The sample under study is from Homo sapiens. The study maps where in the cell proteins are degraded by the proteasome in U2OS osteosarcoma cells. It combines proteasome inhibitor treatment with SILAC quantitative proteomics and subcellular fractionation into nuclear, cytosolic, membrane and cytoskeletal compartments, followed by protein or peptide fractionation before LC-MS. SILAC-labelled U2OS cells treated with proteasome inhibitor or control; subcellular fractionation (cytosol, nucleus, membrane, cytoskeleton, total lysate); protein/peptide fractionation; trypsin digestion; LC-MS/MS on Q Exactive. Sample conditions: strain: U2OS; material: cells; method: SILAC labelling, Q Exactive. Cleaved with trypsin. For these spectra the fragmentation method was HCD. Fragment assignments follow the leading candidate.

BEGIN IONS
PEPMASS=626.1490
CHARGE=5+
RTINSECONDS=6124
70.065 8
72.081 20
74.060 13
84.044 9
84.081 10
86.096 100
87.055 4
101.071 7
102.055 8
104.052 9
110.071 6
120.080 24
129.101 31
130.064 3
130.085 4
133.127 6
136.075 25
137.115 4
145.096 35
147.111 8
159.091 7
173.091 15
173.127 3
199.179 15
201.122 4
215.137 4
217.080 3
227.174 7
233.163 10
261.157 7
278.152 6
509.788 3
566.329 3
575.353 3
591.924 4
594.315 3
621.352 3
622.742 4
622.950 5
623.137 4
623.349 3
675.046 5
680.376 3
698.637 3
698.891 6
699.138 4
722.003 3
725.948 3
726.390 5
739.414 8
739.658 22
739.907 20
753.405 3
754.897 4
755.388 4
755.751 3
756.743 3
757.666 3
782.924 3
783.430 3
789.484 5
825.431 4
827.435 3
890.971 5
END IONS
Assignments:
y1+ +K 147.111
y1++ 74.060
y2+ +M 278.152
y5+ +LAL 575.353
y7+ +TI 789.484
y13++ 726.390
y14++ +L 782.924
y16++ +SE 890.971
y16+++ 594.315
y20+++ 755.751
b2+ +TA 173.091
y1-H2O+ 129.101
y1-NH3+ 130.085
a2+ 145.096
precursor-NH3^5 622.742
int(LS-CO) 173.127
int(LI-CO) 199.179
int(LS) 201.122
int(TI) 215.137
int(SE) 217.080
int(LI) 227.174
imm(E-H2O) 84.044
imm(K-NH3) 84.081
imm(L/I) 86.096
imm(N) 87.055
imm(E) 102.055
imm(M) 104.052
imm(F) 120.080
imm(Y) 136.075
y14++ isotope 783.430
First choice: TAYGKDLIKDLKSELSGNFEKTILALMK (prob. 90%)
PTMs: none
Molecular formula: C141H236N34O43S
Precursor error: +1.3 ppm
Share of listed intensity explained: 65%
Bond coverage: 9 of 27
Protein's organism: Homo sapiens
Stretches of unproven order: T1-A2, Y3-I8, K9-K12, S13-E14, S16-K21, T22-I23, L24-L26